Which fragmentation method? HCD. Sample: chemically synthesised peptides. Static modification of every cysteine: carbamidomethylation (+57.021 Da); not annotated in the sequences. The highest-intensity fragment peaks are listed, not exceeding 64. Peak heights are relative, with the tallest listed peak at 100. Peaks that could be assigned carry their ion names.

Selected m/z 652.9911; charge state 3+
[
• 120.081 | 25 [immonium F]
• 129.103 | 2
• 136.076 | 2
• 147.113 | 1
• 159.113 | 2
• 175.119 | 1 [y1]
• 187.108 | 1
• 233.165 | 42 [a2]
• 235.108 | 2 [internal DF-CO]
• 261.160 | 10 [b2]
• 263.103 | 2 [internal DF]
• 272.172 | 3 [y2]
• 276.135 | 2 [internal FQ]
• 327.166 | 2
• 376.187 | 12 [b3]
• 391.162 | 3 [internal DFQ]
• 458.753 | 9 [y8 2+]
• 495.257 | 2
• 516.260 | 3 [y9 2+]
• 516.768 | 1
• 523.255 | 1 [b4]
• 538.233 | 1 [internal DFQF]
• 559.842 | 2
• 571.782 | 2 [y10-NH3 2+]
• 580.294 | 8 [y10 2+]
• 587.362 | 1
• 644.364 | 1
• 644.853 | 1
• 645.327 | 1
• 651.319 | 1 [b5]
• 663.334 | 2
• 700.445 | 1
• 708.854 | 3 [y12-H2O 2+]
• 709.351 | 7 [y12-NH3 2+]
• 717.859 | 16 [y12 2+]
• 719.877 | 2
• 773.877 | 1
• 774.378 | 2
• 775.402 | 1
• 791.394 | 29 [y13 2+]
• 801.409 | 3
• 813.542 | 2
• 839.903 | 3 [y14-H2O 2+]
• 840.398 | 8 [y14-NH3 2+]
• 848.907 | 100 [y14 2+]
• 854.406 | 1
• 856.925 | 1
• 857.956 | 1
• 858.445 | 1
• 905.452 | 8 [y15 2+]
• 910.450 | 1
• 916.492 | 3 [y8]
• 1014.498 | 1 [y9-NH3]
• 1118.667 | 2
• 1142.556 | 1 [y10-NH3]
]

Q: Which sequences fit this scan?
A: FIDFQFQDSNSSLRPR
How sure: 0.99

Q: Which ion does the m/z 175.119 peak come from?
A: The peak at m/z 175.119 is y1: the last residue (R), charge 1+.

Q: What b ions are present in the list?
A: b2, b3, b4 and b5.

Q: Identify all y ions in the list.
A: y1, y2, y8, y9, y10, y12, y13, y14 and y15.

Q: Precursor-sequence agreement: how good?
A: We calculate m/z 652.9903, so the error is +1.3 ppm.